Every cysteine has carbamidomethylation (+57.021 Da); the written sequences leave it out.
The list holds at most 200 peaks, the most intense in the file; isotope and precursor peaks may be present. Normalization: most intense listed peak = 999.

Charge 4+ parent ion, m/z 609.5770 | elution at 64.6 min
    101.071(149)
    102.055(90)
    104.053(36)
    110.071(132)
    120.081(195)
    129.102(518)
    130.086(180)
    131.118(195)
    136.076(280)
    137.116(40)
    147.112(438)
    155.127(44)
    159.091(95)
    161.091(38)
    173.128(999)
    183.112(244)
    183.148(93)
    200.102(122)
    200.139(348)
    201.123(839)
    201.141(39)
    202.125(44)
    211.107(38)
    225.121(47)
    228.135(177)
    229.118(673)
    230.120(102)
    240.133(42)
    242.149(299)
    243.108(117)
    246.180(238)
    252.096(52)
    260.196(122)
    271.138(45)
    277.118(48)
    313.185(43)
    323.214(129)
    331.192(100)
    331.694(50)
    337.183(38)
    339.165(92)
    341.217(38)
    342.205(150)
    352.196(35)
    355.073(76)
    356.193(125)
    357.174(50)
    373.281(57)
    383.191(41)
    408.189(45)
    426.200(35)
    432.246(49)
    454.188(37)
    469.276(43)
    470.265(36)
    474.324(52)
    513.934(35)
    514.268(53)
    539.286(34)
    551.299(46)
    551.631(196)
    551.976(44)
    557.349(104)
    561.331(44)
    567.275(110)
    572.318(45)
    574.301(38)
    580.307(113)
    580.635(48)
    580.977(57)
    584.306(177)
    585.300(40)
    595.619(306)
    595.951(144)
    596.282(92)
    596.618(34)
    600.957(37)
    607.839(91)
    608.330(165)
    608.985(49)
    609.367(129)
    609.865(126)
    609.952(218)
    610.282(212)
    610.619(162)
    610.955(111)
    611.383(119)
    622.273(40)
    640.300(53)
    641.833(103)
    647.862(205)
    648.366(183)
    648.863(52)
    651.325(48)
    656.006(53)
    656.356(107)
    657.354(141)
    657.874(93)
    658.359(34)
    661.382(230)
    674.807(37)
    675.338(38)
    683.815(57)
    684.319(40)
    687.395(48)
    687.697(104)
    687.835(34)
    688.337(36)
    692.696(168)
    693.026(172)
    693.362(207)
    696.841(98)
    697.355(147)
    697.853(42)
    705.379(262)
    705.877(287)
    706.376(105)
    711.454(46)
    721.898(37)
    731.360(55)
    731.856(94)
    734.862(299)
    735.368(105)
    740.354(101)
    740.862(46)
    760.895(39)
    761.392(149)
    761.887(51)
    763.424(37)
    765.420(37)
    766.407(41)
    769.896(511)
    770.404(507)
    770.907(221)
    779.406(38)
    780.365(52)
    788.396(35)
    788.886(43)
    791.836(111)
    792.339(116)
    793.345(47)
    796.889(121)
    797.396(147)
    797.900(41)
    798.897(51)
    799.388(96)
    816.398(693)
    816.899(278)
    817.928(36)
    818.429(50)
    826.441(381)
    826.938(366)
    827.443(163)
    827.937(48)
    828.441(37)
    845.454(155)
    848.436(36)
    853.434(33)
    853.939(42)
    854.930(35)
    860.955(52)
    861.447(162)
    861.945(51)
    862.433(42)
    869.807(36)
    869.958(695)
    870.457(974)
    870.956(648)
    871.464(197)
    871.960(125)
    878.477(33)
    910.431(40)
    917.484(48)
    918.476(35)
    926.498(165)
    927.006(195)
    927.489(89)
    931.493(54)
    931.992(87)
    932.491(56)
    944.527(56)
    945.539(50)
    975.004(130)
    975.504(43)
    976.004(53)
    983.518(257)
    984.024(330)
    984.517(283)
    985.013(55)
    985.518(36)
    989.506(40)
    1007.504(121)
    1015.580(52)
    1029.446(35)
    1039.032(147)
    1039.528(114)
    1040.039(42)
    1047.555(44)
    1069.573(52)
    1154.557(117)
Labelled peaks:
147.112  y1 +K
260.196  y2 +I
373.281  y3 +L
474.324  y4 +T
611.383  y5 +H
647.862  y11(2+)
432.246  y11(3+)
705.379  y12(2+) +D
769.896  y13(2+) +E
826.441  y14(2+) +L
551.299  y14(3+)
869.958  y15(2+) +S
580.307  y15(3+)
926.498  y16(2+) +L
983.518  y17(2+) +N
656.006  y17(3+)
1047.555  y18(2+) +Q
229.118  b2 +LD
342.205  b3 +L
470.265  b4 +Q
584.306  b5 +N
734.862  b13(2+)
798.897  b14(2+) +Q
688.337  b18(3+)
129.102  y1-H2O
130.086  y1-NH3
760.895  y13-H2O(2+)
761.392  y13-NH3(2+)
817.928  y14-NH3(2+)
860.955  y15-H2O(2+)
861.447  y15-NH3(2+)
917.484  y16-H2O(2+)
975.004  y17-NH3(2+)
1039.032  y18-NH3(2+)
211.107  b2-H2O
567.275  b5-NH3
766.407  b7-H2O
201.123  a2
352.196  int(HTL)
356.193  int(LQN)
357.174  int(DLQ)
469.276  int(LQNL)
101.071  imm Q
102.055  imm E
110.071  imm H
202.125  a2 isotope
230.120  b2 isotope
648.366  y11(2+) isotope
648.863  y11(2+) 2nd isotope
705.877  y12(2+) isotope
706.376  y12(2+) 2nd isotope
735.368  b13(2+) isotope
761.887  y13-NH3(2+) isotope
770.404  y13(2+) isotope
770.907  y13(2+) 2nd isotope
818.429  y14-NH3(2+) isotope
826.938  y14(2+) isotope
827.443  y14(2+) 2nd isotope
827.937  y14(2+) 3rd isotope
861.945  y15-NH3(2+) isotope
870.457  y15(2+) isotope
870.956  y15(2+) 2nd isotope
871.464  y15(2+) 3rd isotope
927.006  y16(2+) isotope
975.504  y17-NH3(2+) isotope
976.004  y17-NH3(2+) 2nd isotope
984.024  y17(2+) isotope
984.517  y17(2+) 2nd isotope
985.013  y17(2+) 3rd isotope
1039.528  y18-NH3(2+) isotope
Assignment: LDLQNLSLEDGRNQEVHTLIK (confidence 0.99)
Elemental formula: C104H175N31O36
Intensity explained: 51%
Protein: Pseudouridylate synthase PUS7L (PUS7L, Q9H0K6)
Position in protein: 73-93
Precursor neutral mass: 2434.279 Da

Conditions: The sample analysed here came from Homo sapiens. Conditions of this sample: extract: whole proteome; method: triplex SILAC (light/medium/heavy), basic reversed-phase fractionation, Q Exactive; silac mix: light lenalidomide 1 uM, medium lenalidomide 10 uM, heavy DMSO; fraction: 10. Proteins were subjected to digestion with trypsin. MS/MS fragmentation: HCD.